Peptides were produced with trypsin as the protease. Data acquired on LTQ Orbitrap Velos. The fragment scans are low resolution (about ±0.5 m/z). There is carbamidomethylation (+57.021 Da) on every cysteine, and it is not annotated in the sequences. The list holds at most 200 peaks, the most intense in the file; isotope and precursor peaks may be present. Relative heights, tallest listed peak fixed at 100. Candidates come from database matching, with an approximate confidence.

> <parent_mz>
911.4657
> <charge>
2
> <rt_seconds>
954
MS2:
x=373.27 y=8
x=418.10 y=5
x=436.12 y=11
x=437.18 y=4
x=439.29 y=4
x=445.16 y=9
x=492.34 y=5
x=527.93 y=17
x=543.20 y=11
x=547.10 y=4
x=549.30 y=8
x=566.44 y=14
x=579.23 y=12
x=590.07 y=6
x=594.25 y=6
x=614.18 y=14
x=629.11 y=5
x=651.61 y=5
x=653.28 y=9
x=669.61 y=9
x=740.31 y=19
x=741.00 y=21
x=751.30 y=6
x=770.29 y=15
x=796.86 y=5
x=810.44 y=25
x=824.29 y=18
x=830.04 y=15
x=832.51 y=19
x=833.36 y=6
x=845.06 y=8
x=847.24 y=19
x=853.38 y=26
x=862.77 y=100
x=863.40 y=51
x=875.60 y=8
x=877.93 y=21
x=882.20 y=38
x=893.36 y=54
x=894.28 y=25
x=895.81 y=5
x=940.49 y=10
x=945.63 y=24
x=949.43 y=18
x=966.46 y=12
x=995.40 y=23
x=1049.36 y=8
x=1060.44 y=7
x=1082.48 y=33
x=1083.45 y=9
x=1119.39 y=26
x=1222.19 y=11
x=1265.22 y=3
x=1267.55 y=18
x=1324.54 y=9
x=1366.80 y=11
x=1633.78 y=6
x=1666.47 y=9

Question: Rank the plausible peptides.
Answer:
1) VLEDFVEIHGKHNER	0.99

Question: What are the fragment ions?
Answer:
  418.10 y_3
  740.31 y_6
  741.00 y_12^2
  832.51 b_7
  833.36 b_7 13C
  945.63 b_8
  1082.48 b_9
  1083.45 b_9 13C
  1119.39 y_9
  1267.55 b_11